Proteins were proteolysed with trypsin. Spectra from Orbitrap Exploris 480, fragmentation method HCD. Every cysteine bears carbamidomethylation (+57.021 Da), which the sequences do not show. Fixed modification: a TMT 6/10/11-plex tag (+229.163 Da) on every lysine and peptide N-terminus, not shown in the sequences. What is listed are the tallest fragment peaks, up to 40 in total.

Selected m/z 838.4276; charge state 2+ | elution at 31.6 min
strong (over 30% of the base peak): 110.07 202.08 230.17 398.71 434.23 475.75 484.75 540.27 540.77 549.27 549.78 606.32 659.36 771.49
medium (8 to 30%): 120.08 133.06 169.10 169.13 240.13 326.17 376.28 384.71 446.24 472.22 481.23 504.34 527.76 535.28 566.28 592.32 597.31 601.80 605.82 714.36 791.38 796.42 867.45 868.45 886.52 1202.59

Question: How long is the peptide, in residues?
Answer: Length: 13 residues.

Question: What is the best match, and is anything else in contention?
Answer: TDVNHATELFSVN
Reliability: 99%
Alternatives: none

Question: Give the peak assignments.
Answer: 110.07 -> Imm-H | 120.08 -> Imm-F | 133.06 -> y1 | 230.17 -> tag ion | 434.23 -> b6++ | 446.24 -> b2 | 475.75 -> b7-H2O++ | 484.75 -> b7++ | 540.27 -> b8-H2O++ | 549.27 -> b8++ | 549.78 -> b8++ isotope | 566.28 -> y10++ | 605.82 -> b9++ | 659.36 -> b4 | 796.42 -> b5 | 867.45 -> b6 | 868.45 -> b6 isotope

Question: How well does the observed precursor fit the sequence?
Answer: We calculate m/z 838.4281, so the error is -0.6 ppm.

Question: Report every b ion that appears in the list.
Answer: b2, b4, b5, b6, b7, b8 and b9.